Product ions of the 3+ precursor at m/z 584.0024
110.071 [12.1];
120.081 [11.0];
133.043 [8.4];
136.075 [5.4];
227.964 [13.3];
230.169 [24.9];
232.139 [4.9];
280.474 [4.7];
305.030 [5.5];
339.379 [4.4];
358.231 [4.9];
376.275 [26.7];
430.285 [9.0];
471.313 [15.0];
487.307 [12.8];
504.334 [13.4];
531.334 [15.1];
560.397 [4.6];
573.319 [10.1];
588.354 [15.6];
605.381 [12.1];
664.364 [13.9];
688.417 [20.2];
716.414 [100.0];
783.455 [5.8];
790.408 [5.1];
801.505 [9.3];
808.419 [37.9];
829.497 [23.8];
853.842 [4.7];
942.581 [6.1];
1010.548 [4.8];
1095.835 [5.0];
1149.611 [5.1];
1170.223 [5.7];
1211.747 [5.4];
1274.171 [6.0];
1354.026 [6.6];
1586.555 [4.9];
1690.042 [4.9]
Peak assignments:
376.275,y1
504.334,y2
664.364,y3
808.419,y5
430.285,b2
531.334,b3
588.354,b4
716.414,b5
829.497,b6
942.581,b7
487.307,y2-NH3
790.408,y5-H2O
688.417,a5
801.505,a6
133.043,imm(C(cam))
230.169,cleaved tag
Hits:
* (+229.16)-SITGQLIGSC(+57.02)QK(+229.16) (0.99)
Calculated monoisotopic mass: 1748.9861 Da
Mass error: -0.4 ppm
Intensity explained: 67%
Source protein: Dystroglycan 1 (Dg, A0A0C4DHF6)
Residues: 856-867

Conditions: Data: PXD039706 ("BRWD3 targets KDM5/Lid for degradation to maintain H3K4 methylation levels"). The origin of the sample is Drosophila melanogaster. 18-24 h embryos lysed in NP40 buffer; anti-HA magnetic bead IP; methanol/chloroform precipitation, trypsin digestion, TMT10plex labelling, pooled; MudPIT (C18/SCX) nanoLC-MS/MS with data-dependent HCD on Orbitrap. Experimental condition: material: embryos; time: 18-24 h after egg laying; extract: anti-HA immunoprecipitation; mixed conditions: BRWD3-HA IP and Oregon-R control IP, 3 replicates each. Digest: trypsin. The measurements used Orbitrap Fusion as the mass spectrometer and HCD for fragmentation.